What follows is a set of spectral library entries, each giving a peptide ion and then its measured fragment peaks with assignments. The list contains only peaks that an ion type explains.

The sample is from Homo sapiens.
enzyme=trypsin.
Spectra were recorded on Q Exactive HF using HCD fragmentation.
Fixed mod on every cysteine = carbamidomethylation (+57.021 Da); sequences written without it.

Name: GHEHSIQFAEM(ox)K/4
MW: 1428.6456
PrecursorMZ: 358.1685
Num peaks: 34
101.071 14 imm. Q
102.055 6 imm. E
110.071 7 imm. H
120.081 100 imm. F
129.102 22 y1-H2O
130.086 9 y1-NH3
147.113 15 y1
167.094 2 a2
173.092 1 int(AE-CO)
173.128 5 int(SI-CO)
183.113 2 int(SI-H2O)
195.090 3 b2
201.087 1 int(AE)
201.124 1 int(SI)
230.150 9 y2-CH4SO
265.609 4 b5-H2O^2
274.614 8 b5^2
294.148 9 y2
322.151 2 b6-H2O^2
324.128 2 b3
331.157 6 b6^2
386.175 2 b7-H2O^2
386.675 4 b7-NH3^2
395.185 22 b7^2
405.181 18 y3-H2O
423.191 6 y3
430.230 6 y4-CH4SO
461.189 8 b4
494.228 5 y4
530.210 9 b5-H2O
548.220 15 b5
643.297 10 b6-H2O
661.303 11 b6
789.363 7 b7
Reliability: confident, 99%

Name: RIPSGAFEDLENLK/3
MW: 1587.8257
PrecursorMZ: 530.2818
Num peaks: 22
112.087 6 imm. R-NH3
120.081 100 imm. F
129.102 19 y1-H2O
130.086 9 y1-NH3
147.113 16 y1
175.119 7 b3-H2O^2
260.197 3 y2
270.193 3 b2
358.158 3 int(EDL)
374.240 10 y3
472.206 3 int(DLEN)
485.268 3 y4-H2O
503.279 12 y4
511.298 27 b5
554.341 28 a6
582.336 56 b6
616.365 8 y5
729.404 13 b7
731.393 21 y6
842.425 8 y7-H2O
860.436 11 y7
973.478 7 b9
Reliability: confident, 99%

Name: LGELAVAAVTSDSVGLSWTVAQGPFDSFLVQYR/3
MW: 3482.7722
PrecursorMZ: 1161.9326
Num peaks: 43
242.150 5 int(AVA)
243.133 2 int(EL)
300.155 14 b3
313.188 2 int(AVAA)
338.181 15 y2
341.220 5 int(LVQ)
360.155 5 int(PFD)
371.192 11 int(GELA)
413.240 6 b4
456.283 5 a5
466.241 39 y3
484.277 13 b5
565.310 17 y4
583.346 13 b6
654.385 13 b7
678.396 12 y5
720.355 4 y12-NH3^2
725.420 23 b8
824.490 18 b9
912.492 33 y7
925.531 5 b10
1027.529 12 y8
1127.591 5 b12
1174.579 4 y9
1196.619 7 b13-H2O
1214.623 4 b13
1271.643 52 y10
1295.678 6 b14-H2O
1311.639 5 y11-NH3
1328.663 100 y11
1370.732 8 b15
1438.712 5 y12-H2O
1439.697 18 y12-NH3
1456.721 19 y12
1483.777 4 b16
1509.752 7 y13-H2O
1527.762 43 y13
1626.822 15 y14
1710.866 2 y15-NH3
1727.872 13 y15
1913.947 4 y16
2000.959 5 y17
2171.109 4 y19
Reliability: confident, 99%